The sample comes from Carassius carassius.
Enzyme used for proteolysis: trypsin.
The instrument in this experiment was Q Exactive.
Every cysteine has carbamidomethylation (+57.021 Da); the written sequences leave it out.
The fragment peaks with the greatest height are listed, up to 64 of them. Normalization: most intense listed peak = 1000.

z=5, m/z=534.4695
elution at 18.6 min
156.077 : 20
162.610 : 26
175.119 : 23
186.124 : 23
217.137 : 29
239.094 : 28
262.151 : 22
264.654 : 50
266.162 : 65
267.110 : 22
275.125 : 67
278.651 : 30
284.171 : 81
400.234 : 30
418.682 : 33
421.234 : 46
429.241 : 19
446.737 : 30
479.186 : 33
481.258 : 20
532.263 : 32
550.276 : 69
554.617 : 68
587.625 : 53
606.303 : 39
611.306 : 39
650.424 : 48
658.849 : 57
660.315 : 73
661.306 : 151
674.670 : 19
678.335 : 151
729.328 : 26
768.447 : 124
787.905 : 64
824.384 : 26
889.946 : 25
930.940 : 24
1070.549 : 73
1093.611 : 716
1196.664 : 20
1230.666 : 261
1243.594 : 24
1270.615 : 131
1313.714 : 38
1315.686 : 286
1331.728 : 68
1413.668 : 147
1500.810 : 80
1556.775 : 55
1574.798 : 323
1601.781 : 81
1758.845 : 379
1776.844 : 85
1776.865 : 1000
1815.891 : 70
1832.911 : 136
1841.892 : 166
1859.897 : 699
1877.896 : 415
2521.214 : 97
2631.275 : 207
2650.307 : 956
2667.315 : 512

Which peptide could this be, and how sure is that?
{"RRNEIVPIDHTQDSDTLQEHHK": 0.99}

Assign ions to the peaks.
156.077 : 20 unassigned
162.610 : 26 unassigned
175.119 : 23 unassigned
186.124 : 23 unassigned
217.137 : 29 unassigned
239.094 : 28 unassigned
262.151 : 22 unassigned
264.654 : 50 unassigned
266.162 : 65 y2-H2O
267.110 : 22 internal EH
275.125 : 67 internal HH
278.651 : 30 b4++
284.171 : 81 y2
400.234 : 30 unassigned
418.682 : 33 unassigned
421.234 : 46 y3
429.241 : 19 unassigned
446.737 : 30 y7++
479.186 : 33 unassigned
481.258 : 20 unassigned
532.263 : 32 y4-H2O
550.276 : 69 y4
554.617 : 68 b14+++
587.625 : 53 unassigned
606.303 : 39 unassigned
611.306 : 39 unassigned
650.424 : 48 unassigned
658.849 : 57 unassigned
660.315 : 73 y5-H2O
661.306 : 151 y5-NH3
674.670 : 19 unassigned
678.335 : 151 y5
729.328 : 26 unassigned
768.447 : 124 b6
787.905 : 64 b13++
824.384 : 26 unassigned
889.946 : 25 unassigned
930.940 : 24 b16-NH3++
1070.549 : 73 unassigned
1093.611 : 716 b9
1196.664 : 20 unassigned
1230.666 : 261 b10
1243.594 : 24 unassigned
1270.615 : 131 unassigned
1313.714 : 38 b11-H2O
1315.686 : 286 unassigned
1331.728 : 68 b11
1413.668 : 147 unassigned
1500.810 : 80 unassigned
1556.775 : 55 b13-H2O
1574.798 : 323 b13
1601.781 : 81 unassigned
1758.845 : 379 b15-H2O
1776.844 : 85 unassigned
1776.865 : 1000 b15
1815.891 : 70 unassigned
1832.911 : 136 unassigned
1841.892 : 166 unassigned
1859.897 : 699 b16-H2O
1877.896 : 415 b16
2521.214 : 97 unassigned
2631.275 : 207 unassigned
2650.307 : 956 unassigned
2667.315 : 512 unassigned

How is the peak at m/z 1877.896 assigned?
The m/z 1877.896 peak is b16, meaning the first 16 residues (RRNEIVPIDHTQDSDT), charge 1+.